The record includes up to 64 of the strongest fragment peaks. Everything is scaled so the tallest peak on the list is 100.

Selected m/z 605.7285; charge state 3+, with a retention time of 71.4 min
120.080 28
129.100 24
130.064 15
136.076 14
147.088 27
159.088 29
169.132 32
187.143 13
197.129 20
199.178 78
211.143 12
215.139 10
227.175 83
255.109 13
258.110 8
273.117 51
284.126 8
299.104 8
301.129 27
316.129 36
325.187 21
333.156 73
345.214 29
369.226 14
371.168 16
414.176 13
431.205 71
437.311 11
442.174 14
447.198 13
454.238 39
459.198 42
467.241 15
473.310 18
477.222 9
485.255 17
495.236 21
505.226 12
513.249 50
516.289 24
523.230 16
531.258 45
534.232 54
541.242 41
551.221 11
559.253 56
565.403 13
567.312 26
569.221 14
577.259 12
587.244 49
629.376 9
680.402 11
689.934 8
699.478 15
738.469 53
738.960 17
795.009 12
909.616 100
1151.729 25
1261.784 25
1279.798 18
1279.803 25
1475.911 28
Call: LLIPVQELPLLLKPTK
Match confidence: 99%
Chemical formula: C88H155N19O21; Monoisotopic mass: 1814.1645 Da; Error: -0.5 ppm; Cleavages seen: 9 of 15; Stretches of unproven order: E7-L8, P9-L10, P14-K16
Annotation: 199.18 is a2; 227.18 is b2; 325.19 is int PVQ; 345.21 is y3; 437.31 is b4; 473.31 is y4; 567.31 is int PVQEL; 689.93 is y12^2; 699.48 is y6; 738.47 is y13^2; 795.01 is y14^2; 909.62 is y8; 1151.73 is y10; 1261.78 is y11-18; 1279.80 is y11; 1475.91 is y13

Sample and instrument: The proteins were cleaved with trypsin.